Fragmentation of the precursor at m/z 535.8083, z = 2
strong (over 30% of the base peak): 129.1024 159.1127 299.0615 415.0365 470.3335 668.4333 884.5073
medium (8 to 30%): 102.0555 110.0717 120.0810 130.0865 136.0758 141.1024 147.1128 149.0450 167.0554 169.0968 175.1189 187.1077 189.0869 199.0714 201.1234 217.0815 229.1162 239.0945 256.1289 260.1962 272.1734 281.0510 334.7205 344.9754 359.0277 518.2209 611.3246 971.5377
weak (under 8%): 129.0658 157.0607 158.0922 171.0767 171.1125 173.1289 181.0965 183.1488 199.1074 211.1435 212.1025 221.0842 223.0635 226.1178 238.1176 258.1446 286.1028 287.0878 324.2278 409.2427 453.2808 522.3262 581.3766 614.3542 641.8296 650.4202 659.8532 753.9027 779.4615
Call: VSSEPTPLLK
Chance of being right: 99%
Next best: -
Modified residues: none
Chemical formula: C48H83N11O16
Mass error: +0.1 ppm
Share of listed intensity explained: 43%
Bonds covered: 6 of 9
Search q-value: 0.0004
Source protein: Transcription factor Gibbin (Ahdc1, Q6PAL7)
Residues: 510-519
Organism: Mus musculus
Stretches of unproven order: S3-E4, P5-T6, P7-L8
Fragment annotation: [(147.1128, "y1+"), (260.1962, "y2+"), (470.3335, "y4+"), (668.4333, "y6+"), (334.7205, "y6++"), (884.5073, "y8+"), (971.5377, "y9+"), (187.1077, "b2+"), (129.1024, "y1-H2O+"), (130.0865, "y1-NH3+"), (650.4202, "y6-H2O+"), (779.4615, "y7-H2O+"), (169.0968, "b2-H2O+"), (256.1289, "b3-H2O+"), (159.1127, "a2+"), (324.2278, "internal PLL"), (409.2427, "internal PTPL"), (522.3262, "internal PTPLL"), (102.0555, "immonium E")]

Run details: Source organism: Mus musculus. Sample conditions: strain: E14 mouse embryonic stem cells; material: cell lysate; genotype: stable expression of human PADI4; extract: cyclic peptide pull-down. Digestion protease: trypsin. How were the spectra acquired? On Q Exactive, using HCD.